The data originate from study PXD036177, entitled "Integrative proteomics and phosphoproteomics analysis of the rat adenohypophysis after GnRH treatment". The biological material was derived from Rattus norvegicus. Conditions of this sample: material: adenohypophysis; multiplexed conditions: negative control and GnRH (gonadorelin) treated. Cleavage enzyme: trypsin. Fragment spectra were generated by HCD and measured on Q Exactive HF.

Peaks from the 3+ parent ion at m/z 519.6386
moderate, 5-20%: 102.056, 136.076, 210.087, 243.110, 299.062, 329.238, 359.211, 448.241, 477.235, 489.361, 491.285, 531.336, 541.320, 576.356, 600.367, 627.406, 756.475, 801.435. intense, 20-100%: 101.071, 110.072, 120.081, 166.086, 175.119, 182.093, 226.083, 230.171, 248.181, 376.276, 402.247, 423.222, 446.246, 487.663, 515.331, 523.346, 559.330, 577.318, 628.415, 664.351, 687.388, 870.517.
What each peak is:
y4 515.331
b3 559.330
y5 628.415
b2 446.246
tag ion 230.171
b4 687.388
imm(Q) 101.071
y1 175.119
y3 402.247
y7 870.517
a3 531.336
y6 756.475
b1 359.211
b5 801.435
internal QN 243.110
imm(E) 102.056
b3-H2O 541.320
Suggested sequence: (tmt)-ESLQNQLINIR [0.99]
Modified residues: a TMT 6/10/11-plex tag on the N-terminus
Molecular formula: C64[13C]4H118N19[15N]O21
Mass error: +3.5 ppm
Protein's organism: Rattus norvegicus
Measured neutral mass: 1555.894 Da
Residues whose order the peaks leave open: N9-I10